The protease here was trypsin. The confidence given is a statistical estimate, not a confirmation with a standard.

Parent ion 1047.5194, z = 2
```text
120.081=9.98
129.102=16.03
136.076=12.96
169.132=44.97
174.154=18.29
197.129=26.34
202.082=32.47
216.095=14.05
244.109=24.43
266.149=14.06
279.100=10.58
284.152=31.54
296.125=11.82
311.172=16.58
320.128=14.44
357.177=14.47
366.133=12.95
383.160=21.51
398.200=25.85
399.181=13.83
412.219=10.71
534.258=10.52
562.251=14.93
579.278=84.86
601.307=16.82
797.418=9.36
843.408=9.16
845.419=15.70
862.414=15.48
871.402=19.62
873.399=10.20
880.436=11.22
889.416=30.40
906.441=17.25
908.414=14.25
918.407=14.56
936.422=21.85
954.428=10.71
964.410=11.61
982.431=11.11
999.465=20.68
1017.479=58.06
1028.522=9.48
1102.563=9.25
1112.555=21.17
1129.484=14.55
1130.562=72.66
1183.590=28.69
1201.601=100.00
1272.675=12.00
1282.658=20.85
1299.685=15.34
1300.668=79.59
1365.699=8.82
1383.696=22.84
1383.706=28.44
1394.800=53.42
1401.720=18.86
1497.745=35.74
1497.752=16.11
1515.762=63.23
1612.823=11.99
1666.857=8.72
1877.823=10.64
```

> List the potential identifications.
* ENLFFTHQLAVTNPVSNY (prob. 99%)

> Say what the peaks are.
imm F at 120.081; imm Y at 136.076; internal PV-CO at 169.132; internal PV at 197.129; internal SN at 202.082; a2 at 216.095; y2-NH3 at 279.100; y2 at 296.125; internal NPV at 311.172; b3 at 357.177; y3-NH3 at 366.133; y3 at 383.160; internal VTNP at 412.219; y5-NH3 at 562.251; y5 at 579.278; b10^2+ at 601.307; b7-H2O at 871.402; b7 at 889.416; b8-H2O at 999.465; b8 at 1017.479; a9 at 1102.563; b9-H2O at 1112.555; b9 at 1130.562; b10-H2O at 1183.590; b10 at 1201.601; a11 at 1272.675; b11-H2O at 1282.658; b11 at 1300.668; b12-H2O at 1383.706; b12 at 1401.720; b13-H2O at 1497.752; b13 at 1515.762; b14 at 1612.823

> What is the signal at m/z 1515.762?
The ion b13 gives the peak at m/z 1515.762; it corresponds to the first 13 residues (ENLFFTHQLAVTN), charge 1+.

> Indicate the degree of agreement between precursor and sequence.
By calculation the m/z is 1047.5182, which means an error of +1.2 ppm.